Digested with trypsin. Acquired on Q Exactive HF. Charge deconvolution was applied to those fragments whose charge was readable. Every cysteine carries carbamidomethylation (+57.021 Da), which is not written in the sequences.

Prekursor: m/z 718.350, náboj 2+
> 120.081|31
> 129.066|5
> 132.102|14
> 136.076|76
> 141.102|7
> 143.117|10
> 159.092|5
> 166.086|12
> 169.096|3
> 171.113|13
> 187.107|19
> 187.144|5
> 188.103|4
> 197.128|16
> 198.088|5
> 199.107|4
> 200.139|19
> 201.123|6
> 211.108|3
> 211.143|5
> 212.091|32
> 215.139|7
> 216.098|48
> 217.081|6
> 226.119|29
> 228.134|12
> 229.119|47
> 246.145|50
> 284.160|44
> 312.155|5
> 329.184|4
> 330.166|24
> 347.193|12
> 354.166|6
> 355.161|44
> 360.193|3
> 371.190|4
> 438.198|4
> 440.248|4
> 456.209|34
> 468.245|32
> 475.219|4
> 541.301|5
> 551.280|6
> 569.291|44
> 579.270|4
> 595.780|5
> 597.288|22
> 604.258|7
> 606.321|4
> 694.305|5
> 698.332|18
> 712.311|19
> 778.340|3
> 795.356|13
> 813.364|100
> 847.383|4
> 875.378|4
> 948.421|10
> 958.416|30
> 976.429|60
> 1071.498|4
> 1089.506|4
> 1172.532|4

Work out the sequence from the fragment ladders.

The neutral mass is 1434.685 Da for the 2+ precursor at m/z 718.350.

y series, reading in from the C-terminus, initial value water plus a proton (19.018):
y1 132.102: +113.084 = L/I
y2 246.145: +114.043 = N
y3 347.193: +101.048 = T
End of the y ladder to MH+: 1088.50 = an open gap

We read the b series from the N-terminus, starting from a proton (1.007):
b2 199.107: +198.100 = a gap, perhaps P + T
b4 456.209: +257.102 = a gap, perhaps A + W, or C(+57.02) + P, or E + Q
b5 569.291: +113.082 = L/I
b6 698.332: +129.041 = E
b7 813.364: +115.032 = D
b8 976.429: +163.065 = Y
b9 1089.506: +113.077 = L/I
Gap from the last b ion to MH+ - H2O: 328.18 = an open gap

Result: [198.100][257.102]LEDYLTNL, incomplete where a mass is shown. Each L may be isoleucine.

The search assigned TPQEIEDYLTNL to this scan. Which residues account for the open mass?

198.100: TP, 198.100 by calculation
257.102: QE, 257.101 by calculation
The whole peptide comes to 1434.688 Da, against 1434.685 measured.

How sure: 0.99
Peak assignments: 132.102 y1 | 136.076 immonium Y | 171.113 a2 | 187.144 internal-LT-CO | 188.103 internal-TN-CO | 197.128 internal-LT-H2O | 198.088 internal-TN-H2O | 199.107 b2 | 215.139 internal-LT | 216.098 internal-TN | 226.119 internal-PQ | 228.134 y2-H2O | 229.119 y2-NH3 | 246.145 y2 | 329.184 y3-H2O | 330.166 y3-NH3 | 347.193 y3 | 355.161 internal-PQE | 371.190 internal-QEI | 438.198 b4-H2O | 456.209 b4 | 468.245 internal-PQEI | 541.301 a5 | 551.280 b5-H2O | 569.291 b5 | 597.288 internal-PQEIE | 606.321 y5-NH3 | 698.332 b6 | 712.311 internal-PQEIED | 795.356 b7-H2O | 813.364 b7 | 958.416 b8-H2O | 976.429 b8 | 1071.498 b9-H2O | 1089.506 b9 | 1172.532 b10-H2O